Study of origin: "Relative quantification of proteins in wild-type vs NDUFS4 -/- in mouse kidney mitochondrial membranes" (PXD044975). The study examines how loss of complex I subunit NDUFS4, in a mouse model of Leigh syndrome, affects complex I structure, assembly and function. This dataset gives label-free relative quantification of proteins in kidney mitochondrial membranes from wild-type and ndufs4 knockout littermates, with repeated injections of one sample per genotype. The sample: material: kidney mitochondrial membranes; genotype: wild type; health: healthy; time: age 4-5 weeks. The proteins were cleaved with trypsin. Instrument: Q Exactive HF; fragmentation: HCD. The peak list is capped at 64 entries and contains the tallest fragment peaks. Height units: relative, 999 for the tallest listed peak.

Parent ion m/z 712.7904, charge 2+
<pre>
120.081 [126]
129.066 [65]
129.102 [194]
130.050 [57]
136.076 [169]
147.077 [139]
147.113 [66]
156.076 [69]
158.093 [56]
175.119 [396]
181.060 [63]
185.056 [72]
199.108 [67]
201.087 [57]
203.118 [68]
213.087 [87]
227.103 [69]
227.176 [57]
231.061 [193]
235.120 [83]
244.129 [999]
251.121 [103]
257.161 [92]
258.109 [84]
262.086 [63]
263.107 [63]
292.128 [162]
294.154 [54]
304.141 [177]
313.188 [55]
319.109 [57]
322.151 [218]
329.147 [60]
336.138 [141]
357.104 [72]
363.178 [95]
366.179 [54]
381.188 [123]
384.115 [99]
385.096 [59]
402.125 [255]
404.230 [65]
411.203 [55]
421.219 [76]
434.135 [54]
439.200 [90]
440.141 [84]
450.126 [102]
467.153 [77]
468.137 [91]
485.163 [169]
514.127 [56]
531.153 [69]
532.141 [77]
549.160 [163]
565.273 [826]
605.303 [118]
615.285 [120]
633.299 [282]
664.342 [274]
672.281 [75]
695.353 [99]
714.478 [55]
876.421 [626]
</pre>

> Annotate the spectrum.
m/z 129.066: y1-H2O
m/z 130.050: y1-NH3
m/z 147.077: y1
m/z 213.087: internal PD
m/z 227.103: y2-NH3
m/z 231.061: b2
m/z 235.120: internal HP
m/z 244.129: y2
m/z 262.086: internal NM[Oxidation]
m/z 304.141: internal PSH-H2O
m/z 319.109: internal GNM[Oxidation]
m/z 322.151: internal PSH
m/z 363.178: y3-H2O
m/z 381.188: y3
m/z 384.115: b4-H2O
m/z 385.096: b4-NH3
m/z 402.125: b4
m/z 421.219: internal VPSH
m/z 434.135: internal DGNM[Oxidation]
m/z 485.163: b5-CH4SO
m/z 531.153: b5-H2O
m/z 549.160: b5
m/z 565.273: y5
m/z 633.299: internal PDVPSH
m/z 664.342: y6
m/z 876.421: y8

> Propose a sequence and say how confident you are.
DDGNM[Oxidation]PDVPSHPQ (confidence 99%)

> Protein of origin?
NADH dehydrogenase [ubiquinone] 1 alpha subcomplex subunit 3 (Ndufa3, Q9CQ91), residues 59 to 71.

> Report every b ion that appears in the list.
b2, b4 and b5.

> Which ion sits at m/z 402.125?
m/z 402.125, ion b4, the first 4 residues (DDGN), charge 1+.

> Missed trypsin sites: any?
No missed cleavages.